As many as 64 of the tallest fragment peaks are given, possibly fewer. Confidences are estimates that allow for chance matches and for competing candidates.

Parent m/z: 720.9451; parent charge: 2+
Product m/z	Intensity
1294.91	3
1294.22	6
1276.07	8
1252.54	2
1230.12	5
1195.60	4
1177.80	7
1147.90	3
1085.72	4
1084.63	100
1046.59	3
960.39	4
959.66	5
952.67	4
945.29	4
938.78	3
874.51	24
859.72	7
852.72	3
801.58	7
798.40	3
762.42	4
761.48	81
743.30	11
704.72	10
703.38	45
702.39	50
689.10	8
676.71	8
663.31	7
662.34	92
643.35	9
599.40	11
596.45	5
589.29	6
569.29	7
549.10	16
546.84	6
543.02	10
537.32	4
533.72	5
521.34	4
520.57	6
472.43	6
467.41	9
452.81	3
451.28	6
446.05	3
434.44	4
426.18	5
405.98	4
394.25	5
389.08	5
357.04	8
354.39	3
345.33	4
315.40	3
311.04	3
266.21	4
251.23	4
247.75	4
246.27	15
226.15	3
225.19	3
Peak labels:
y9+: 1084.63
y5+: 662.34
y6+: 761.48
y7+: 874.51
b5-H2O+: 549.10
y2+: 246.27
y10++: 599.40
y9++: 543.02
b3+: 357.04
y4+: 472.43
a4+: 426.18
y9+ iso1: 1085.72
b10+: 1195.60
Match: ENLPLIVW[Trp->Kynurenin]LLVK
Confidence in the match: 0.90
Mods: oxidation to kynurenine on W8
Elemental formula: C70H117N15O17
Calculated mass: 1439.8752 Da
Precursor error: +0.3 ppm
Share of listed intensity explained: 52%
Bond coverage: 7 of 11
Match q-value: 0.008
Order taken from the database: E1-N2, P4-L5, V11-K12

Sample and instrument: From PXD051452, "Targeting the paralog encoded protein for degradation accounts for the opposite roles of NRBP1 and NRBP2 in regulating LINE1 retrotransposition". The sample under study is from Homo sapiens. Recorded for this sample: strain: MCF-7; material: cells; extract: immunoprecipitate, in-gel trypsin digest. Proteolytic enzyme: trypsin. Fragment masses are of low resolution, good to about 0.5 m/z.